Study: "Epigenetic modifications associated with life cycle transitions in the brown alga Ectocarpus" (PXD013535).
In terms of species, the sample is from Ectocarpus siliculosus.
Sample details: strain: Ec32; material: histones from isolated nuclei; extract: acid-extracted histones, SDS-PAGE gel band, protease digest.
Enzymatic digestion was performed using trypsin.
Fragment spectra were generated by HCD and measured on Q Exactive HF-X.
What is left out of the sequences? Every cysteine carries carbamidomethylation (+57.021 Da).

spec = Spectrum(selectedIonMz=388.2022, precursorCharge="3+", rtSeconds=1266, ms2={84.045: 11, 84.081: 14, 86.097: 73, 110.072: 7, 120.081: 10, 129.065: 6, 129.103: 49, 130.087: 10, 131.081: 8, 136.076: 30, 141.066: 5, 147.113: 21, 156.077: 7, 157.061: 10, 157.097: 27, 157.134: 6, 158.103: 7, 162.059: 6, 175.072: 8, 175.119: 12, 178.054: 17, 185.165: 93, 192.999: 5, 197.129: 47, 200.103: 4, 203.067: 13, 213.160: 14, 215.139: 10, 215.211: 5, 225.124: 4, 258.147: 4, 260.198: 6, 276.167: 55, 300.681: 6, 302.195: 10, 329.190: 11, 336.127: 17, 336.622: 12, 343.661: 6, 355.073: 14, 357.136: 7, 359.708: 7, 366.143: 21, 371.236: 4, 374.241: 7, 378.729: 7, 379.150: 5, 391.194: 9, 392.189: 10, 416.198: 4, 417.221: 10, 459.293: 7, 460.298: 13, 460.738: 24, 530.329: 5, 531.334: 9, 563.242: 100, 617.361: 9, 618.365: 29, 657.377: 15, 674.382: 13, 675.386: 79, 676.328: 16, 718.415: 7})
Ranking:
1. ELSDDTKVQK, 99%
Molecular formula: C48H83N13O20
Precursor mass error: -2.5 ppm
Explained intensity: 24%
Backbone bonds with an ion: 6 of 9
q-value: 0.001
Protein match: PDZ domain-containing protein (Esi_0082_0088, D8LTE7)
Species: Ectocarpus siliculosus
Neutral mass: 1161.585 Da
Marked peaks:
147.113 → y1
374.241 → y3
302.195 → y5^2
718.415 → y6
359.708 → y6^2
417.221 → y7^2
460.738 → y8^2
129.103 → y1-18
130.087 → y1-17
258.147 → y2-17
225.124 → b2-18
215.139 → a2
84.045 → imm(E-18)
84.081 → imm(K-17)
86.097 → imm(L/I)